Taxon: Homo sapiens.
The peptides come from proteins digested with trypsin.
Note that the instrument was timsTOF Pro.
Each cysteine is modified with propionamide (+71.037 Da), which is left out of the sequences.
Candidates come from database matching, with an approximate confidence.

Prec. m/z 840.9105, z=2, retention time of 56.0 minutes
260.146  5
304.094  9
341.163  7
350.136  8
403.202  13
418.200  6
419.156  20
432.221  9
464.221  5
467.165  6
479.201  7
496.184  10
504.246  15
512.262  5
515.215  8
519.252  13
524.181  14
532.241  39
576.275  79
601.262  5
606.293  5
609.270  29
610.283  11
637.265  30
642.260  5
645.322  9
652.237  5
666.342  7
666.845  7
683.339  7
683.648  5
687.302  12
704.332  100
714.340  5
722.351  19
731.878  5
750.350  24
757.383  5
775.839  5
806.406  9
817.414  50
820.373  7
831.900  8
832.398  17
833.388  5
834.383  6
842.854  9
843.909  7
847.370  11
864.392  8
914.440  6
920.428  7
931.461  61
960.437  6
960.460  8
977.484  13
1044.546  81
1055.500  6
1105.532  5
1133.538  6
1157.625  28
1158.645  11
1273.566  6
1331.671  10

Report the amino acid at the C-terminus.
Residue: arginine (R).

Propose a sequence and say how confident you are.
GYECILNIQGSEQR
Confidence in the match: 99%

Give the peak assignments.
internal EC (304.094), b3 (350.136), y3 (432.221), a4 (496.184), y4 (519.252), b4 (524.181), y5 (576.275), a5 (609.270), b5 (637.265), y11(2+) (666.342), y11(2+) iso1 (666.845), y6-17 (687.302), y6 (704.332), y12-17(2+) (722.351), b6 (750.350), y7 (817.414), parent-18(2+) (831.900), parent-17(2+) (832.398), b7-17 (847.370), b7 (864.392), y8-17 (914.440), y8 (931.461), b8-17 (960.460), b8 (977.484), y9 (1044.546), b9 (1105.532), y10 (1157.625), y11 (1331.671)

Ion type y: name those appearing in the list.
y3, y4, y5, y6, y7, y8, y9, y10 and y11.